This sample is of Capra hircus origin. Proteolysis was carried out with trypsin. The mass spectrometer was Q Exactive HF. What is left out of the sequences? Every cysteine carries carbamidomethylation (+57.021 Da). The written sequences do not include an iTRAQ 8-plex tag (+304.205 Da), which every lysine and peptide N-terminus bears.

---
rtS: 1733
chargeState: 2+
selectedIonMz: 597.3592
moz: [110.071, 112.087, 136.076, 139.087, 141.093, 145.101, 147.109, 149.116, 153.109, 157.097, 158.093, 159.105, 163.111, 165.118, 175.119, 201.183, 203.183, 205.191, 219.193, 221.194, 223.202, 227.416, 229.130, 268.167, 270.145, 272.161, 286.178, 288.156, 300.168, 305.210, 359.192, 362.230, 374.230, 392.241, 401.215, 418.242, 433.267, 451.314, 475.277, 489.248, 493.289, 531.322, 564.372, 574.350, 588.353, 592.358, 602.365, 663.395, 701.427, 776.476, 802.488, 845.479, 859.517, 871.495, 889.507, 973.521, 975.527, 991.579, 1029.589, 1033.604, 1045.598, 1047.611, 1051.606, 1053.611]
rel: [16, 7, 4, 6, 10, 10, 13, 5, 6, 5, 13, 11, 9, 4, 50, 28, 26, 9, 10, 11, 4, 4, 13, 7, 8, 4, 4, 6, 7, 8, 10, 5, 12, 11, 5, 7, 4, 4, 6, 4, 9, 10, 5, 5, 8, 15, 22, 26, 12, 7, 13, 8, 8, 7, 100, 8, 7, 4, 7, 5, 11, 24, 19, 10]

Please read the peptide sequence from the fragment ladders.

The precursor, m/z 597.3592 with charge state 2+, has neutral mass 1192.704 Da.

y ions, from the C-terminus, starting at water plus a proton (19.018):
y1 175.119: +156.101 = R
y ion 418.242: +243.123 = a gap (could be R + S, in either order)
y ion 531.322: +113.080 = L/I
y ion 602.365: +71.043 = A
y ion 701.427: +99.062 = V
y ion 802.488: +101.061 = T
Remaining mass between the last y ion and MH+: 391.22 = S with the terminal +304.21

b fragments, read from the N-terminus, starting with one proton (1.007):
b1 392.241: +391.234 = S with the terminal +304.21
b2 493.289: +101.048 = T
b3 592.358: +99.069 = V
b4 663.395: +71.037 = A
b5 776.476: +113.081 = L/I

Together the steps give STVAL(243.123 Da)R, with each open stretch written as its mass. I and L are not distinguished.

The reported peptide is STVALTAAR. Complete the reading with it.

- TAA: calculated 243.122, observed 243.123
The whole peptide comes to 1192.708 Da, against 1192.704 measured.

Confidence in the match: confident
Fragment annotation:
* 175.12 = y1
* 418.24 = y4
* 531.32 = y5
* 602.37 = y6
* 701.43 = y7
* 802.49 = y8
* 392.24 = b1
* 493.29 = b2
* 592.36 = b3
* 663.40 = b4
* 776.48 = b5
* 158.09 = y1-NH3
* 229.13 = y2-NH3
* 300.17 = y3-NH3
* 401.22 = y4-NH3
* 475.28 = b2-H2O
* 574.35 = b3-H2O
* 859.52 = b6-H2O
* 564.37 = a3
* 588.35 = parent-H2O²⁺
* 272.16 = int. TVA
* 286.18 = int. ALT
* 112.09 = immonium R-NH3
* 305.21 = cleaved tag